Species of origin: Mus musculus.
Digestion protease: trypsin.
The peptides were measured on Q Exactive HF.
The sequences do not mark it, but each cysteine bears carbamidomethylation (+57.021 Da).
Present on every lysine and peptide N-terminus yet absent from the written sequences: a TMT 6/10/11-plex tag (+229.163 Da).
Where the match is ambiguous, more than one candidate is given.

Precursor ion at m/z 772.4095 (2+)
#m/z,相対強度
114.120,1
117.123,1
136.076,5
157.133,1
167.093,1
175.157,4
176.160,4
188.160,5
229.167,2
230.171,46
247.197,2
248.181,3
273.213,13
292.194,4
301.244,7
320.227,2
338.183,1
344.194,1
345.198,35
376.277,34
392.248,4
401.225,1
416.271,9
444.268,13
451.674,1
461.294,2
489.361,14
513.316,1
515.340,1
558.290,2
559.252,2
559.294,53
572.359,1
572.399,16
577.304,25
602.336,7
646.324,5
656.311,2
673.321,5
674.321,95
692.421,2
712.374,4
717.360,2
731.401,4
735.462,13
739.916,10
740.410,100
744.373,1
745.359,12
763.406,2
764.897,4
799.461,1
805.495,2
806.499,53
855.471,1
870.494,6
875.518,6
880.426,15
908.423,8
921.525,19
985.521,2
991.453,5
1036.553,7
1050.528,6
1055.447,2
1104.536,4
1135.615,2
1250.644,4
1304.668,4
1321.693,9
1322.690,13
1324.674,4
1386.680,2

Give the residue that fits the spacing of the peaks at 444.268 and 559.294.
Spacing 115.026 -> aspartate (D), residue mass 115.027.

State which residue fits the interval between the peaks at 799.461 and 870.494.
The gap amounts to 71.033; the matching residue is alanine (A) at residue mass 71.037.

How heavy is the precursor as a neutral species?
1542.804 Da = 2 × (m/z − 1.00728).

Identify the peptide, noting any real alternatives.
{"DVDN[Deamidated]AYM[Oxidation]IK": "99%"}

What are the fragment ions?
136.076 imm. Y | 230.171 intact tag | 345.198 b_1 | 376.277 y_1 | 416.271 a_2 | 444.268 b_2 | 489.361 y_2 | 559.294 b_3 | 572.399 y_3-CH4SO | 646.324 a_4 | 656.311 b_4-H2O | 674.321 b_4 | 717.360 a_5 | 735.462 y_4-CH4SO | 740.410 precursor-CH4SO++ | 745.359 b_5 | 763.406 precursor-H2O++ | 799.461 y_4 | 806.499 y_5-CH4SO | 870.494 y_5 | 880.426 a_6 | 908.423 b_6 | 921.525 y_6-CH4SO | 985.521 y_6 | 991.453 b_7-CH4SO | 1036.553 y_7-CH4SO | 1135.615 y_8-CH4SO

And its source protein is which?
Keratin, type II cytoskeletal 2 epidermal (KRT2, P35908, Homo sapiens), residues 288 to 296.